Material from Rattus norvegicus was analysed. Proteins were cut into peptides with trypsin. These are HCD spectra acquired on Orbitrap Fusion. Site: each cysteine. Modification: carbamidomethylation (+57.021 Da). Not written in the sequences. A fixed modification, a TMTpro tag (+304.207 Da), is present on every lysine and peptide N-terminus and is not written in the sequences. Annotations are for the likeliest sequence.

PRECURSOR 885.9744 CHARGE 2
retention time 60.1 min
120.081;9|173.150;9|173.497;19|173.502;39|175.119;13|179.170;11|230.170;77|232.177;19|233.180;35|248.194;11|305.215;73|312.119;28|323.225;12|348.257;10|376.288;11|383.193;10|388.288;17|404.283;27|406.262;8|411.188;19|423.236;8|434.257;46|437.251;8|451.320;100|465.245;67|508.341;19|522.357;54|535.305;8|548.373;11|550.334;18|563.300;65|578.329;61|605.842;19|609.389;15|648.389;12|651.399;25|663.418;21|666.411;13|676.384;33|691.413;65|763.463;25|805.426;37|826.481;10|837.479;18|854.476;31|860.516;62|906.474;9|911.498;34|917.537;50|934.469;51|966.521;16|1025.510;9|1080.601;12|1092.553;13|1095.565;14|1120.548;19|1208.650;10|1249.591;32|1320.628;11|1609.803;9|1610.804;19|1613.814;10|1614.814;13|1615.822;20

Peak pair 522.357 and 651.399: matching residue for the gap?
A residue mass of 129.043, that of glutamate (E), matches the observed gap of 129.042.

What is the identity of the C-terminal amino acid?
Lysine, i.e. K.

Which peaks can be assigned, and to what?
y1 +K 451.320
y2 +A 522.357
y3 +E 651.399
y4 +W 837.479
y5 +E 966.521
y6 +E 1095.565
y7 +I 1208.650
b1 +E 434.257
b2 +E 563.300
b3 +I 676.384
b4 +E 805.426
b5 +E 934.469
b6 +W 1120.548
b7 +E 1249.591
b8 +A 1320.628
a1 406.262
a2 535.305
a3 648.389
a5 906.474
a6 1092.553
whole tag 305.215

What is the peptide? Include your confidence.
EEIEEWEAK (0.99)

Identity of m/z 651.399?
The signal at m/z 651.399 is annotated y3: the last 3 residues (EAK), charge 1+.

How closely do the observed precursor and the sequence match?
Theoretical m/z 885.9739; mass error +0.5 ppm.

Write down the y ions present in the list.
y1, y2, y3, y4, y5, y6 and y7.